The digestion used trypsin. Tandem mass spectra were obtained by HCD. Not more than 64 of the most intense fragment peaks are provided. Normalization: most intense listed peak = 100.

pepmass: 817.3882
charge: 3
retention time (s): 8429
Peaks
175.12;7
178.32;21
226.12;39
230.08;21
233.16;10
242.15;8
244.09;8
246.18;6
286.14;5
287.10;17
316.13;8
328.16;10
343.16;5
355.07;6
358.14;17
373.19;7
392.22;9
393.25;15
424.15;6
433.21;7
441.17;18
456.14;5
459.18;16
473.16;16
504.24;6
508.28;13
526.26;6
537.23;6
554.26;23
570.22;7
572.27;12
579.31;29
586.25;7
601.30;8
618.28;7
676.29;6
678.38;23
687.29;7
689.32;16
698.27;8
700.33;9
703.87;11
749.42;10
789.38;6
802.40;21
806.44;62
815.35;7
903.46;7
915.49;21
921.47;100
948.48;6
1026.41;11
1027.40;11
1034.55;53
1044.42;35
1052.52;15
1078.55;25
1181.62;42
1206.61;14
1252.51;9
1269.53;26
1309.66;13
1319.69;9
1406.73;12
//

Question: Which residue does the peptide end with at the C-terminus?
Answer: It is lysine (K).

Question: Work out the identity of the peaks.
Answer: 226.12 PQ internal, 230.08 b2, 242.15 IQ internal, 244.09 QD internal, 246.18 y2, 286.14 LDG internal, 287.10 b3, 343.16 DGAV internal, 358.14 b4, 373.19 PQF internal, 393.25 y3, 433.21 FLDG internal, 441.17 b5-H2O, 459.18 b5, 473.16 QDND internal, 508.28 y4, 554.26 b6-H2O, 572.27 b6, 579.31 y5, 601.30 PQFLD internal, 678.38 y6, 700.33 b7, 703.87 y13²⁺, 749.42 y7, 806.44 y8, 815.35 b8, 903.46 y9-H2O, 921.47 y9, 1026.41 b10-H2O, 1027.40 b10-NH3, 1034.55 y10, 1044.42 b10, 1181.62 y11, 1252.51 b12-NH3, 1269.53 b12, 1406.73 y13

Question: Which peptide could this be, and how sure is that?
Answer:
1) NDGATIQDNDPQFLDGAVADFVK, probability 99%
Probable second peptide in the scan: EWLQYLLANDVDR/2 at m/z 817.91, with 175.12 y1, 316.13 b2, 504.24 y4, 618.28 y5, 689.32 y6, 802.40 y7, 915.49 y8, 1078.55 y9, 1206.61 y10, 1319.69 y11